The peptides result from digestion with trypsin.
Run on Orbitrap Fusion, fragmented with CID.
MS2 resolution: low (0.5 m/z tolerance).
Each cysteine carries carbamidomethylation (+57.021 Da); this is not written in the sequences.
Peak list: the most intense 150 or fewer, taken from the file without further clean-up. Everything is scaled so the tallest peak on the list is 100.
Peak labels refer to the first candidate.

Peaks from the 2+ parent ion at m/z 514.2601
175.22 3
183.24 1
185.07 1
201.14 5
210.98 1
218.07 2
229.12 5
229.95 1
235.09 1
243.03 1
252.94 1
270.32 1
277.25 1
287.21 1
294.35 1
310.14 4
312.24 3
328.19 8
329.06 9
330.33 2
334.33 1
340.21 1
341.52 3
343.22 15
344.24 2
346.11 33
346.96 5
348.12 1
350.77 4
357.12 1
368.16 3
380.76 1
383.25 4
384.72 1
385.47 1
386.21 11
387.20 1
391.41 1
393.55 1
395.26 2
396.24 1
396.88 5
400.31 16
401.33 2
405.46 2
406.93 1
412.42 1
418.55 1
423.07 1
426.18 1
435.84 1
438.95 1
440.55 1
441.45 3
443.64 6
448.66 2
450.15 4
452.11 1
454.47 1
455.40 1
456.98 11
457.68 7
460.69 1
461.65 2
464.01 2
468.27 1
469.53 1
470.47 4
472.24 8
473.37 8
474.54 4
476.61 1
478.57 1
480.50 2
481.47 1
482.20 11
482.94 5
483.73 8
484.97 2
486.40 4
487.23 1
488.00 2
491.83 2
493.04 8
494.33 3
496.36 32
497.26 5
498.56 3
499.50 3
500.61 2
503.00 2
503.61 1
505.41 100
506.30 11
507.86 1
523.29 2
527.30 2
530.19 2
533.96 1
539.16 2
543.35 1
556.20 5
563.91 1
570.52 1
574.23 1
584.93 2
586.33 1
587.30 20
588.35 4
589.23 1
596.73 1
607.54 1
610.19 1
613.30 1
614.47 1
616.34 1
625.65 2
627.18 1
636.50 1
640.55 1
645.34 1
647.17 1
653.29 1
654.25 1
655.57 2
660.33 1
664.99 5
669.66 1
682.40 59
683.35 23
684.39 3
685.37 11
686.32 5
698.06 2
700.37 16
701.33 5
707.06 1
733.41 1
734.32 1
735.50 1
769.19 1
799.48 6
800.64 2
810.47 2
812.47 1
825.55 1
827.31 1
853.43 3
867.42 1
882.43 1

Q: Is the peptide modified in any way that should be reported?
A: No, none.

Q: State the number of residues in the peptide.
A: 9 amino acid residues.

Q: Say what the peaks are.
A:
175.22,y1
229.12,y2-NH3
328.19,b3-H2O
329.06,b3-NH3
343.22,y3
346.11,b3
472.24,y4
505.41,parent-H2O(2+)
556.20,b5
682.40,y6
683.35,y6 M+1
685.37,b6
686.32,b6 M+1
853.43,b8

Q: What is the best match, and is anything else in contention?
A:
1. CGQPIEPAR, probability 99%

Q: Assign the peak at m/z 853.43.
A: m/z 853.43: b8, the first 8 residues (CGQPIEPA), charge 1+.